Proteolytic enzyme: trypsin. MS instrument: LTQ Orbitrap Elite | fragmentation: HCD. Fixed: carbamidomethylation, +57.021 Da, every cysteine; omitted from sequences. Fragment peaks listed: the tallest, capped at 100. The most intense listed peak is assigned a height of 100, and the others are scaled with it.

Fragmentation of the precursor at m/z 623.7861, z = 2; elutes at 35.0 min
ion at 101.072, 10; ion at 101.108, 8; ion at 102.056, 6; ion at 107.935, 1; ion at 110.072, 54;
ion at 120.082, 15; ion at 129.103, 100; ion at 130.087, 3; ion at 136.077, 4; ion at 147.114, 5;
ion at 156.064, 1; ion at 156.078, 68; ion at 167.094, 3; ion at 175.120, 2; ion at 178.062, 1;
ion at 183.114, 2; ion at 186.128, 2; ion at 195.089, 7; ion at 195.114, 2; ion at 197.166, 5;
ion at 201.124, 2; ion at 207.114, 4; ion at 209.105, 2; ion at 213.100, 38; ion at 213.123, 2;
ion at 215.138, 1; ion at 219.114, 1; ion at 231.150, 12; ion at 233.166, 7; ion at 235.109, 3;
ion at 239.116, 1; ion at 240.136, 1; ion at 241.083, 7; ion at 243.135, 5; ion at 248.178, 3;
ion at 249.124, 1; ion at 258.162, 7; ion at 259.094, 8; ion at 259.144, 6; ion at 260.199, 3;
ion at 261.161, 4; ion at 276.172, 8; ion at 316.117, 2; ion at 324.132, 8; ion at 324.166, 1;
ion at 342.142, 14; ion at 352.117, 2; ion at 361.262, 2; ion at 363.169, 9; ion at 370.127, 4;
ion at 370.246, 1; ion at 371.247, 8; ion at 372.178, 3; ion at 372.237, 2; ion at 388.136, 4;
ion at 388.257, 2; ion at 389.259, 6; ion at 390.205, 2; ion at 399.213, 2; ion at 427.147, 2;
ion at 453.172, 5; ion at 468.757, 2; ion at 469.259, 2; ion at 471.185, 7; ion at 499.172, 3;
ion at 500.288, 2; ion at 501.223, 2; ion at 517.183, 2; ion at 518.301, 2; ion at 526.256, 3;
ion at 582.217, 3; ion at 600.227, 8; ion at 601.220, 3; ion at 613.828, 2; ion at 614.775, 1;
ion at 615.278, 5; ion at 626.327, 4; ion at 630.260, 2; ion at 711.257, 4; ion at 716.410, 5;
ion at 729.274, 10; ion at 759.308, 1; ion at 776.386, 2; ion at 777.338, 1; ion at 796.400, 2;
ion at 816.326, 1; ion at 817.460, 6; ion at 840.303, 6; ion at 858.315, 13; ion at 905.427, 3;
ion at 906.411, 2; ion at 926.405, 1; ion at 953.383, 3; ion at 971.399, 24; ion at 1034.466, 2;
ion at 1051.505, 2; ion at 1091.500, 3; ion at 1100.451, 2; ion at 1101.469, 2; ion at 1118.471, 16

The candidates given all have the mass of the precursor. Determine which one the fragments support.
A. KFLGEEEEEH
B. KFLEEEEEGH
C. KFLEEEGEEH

B

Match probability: 99%
Fragment annotation:
156.078	y(1)
110.072	immonium H
213.100	y(2)
971.399	y(8)
1118.471	y(9)
120.082	immonium F
342.142	y(3)
858.315	y(7)
729.274	y(6)
324.132	y(3)-H2O
276.172	b(2)
101.108	a(1)
600.227	y(5)
259.094	internal EE
371.247	b(3)-H2O
471.185	y(4)
258.162	b(2)-H2O
233.166	internal FL-CO
195.089	y(2)-H2O
241.083	internal EE-H2O
259.144	b(2)-NH3
840.303	y(7)-H2O
389.259	b(3)
102.056	immonium E
615.278	parent-NH3 2+
453.172	y(4)-H2O
243.135	internal LE
711.257	y(6)-H2O
261.161	internal FL
370.127	internal EEE-H2O
388.136	internal EEE
582.217	y(5)-H2O
1091.500	b(9)
905.427	b(7)
248.178	a(2)
953.383	y(8)-H2O
372.178	internal LEE
361.262	a(3)
501.223	internal LEEE
517.183	internal EEEE
518.301	b(4)
1100.451	y(9)-H2O
500.288	b(4)-H2O
1034.466	b(8)
776.386	b(6)
390.205	internal FLE
316.117	internal EEG
215.138	internal LE-CO
614.775	parent-H2O 2+